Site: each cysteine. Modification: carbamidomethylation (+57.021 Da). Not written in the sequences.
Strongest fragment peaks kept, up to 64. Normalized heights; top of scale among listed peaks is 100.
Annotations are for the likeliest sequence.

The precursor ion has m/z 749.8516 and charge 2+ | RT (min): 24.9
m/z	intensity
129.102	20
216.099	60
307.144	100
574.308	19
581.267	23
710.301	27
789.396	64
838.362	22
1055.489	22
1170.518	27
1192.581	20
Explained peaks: 307.144 = y2 | 574.308 = y5 | 789.396 = y8 | 1055.489 = y10 | 1170.518 = y11 | 216.099 = b2 | 581.267 = b5 | 710.301 = b6 | 838.362 = b8 | 1192.581 = b12 | 129.102 = y1-H2O
Best hit: SQLDHEGASGPICK, 99%
PTMs: only the fixed ones
Precursor mass error: +0.3 ppm
Explained intensity: 100%
Cleavages seen: 8 of 13
Order not fixed by the main ion series: S1-Q2, G7-A8, G10-I12, C13-K14

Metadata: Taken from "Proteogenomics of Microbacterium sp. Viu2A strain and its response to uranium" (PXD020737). In terms of species, the sample is from Microbacterium sp. Sample details: strain: Viu2A. Proteins were digested with trypsin. Note that the instrument was Q Exactive HF.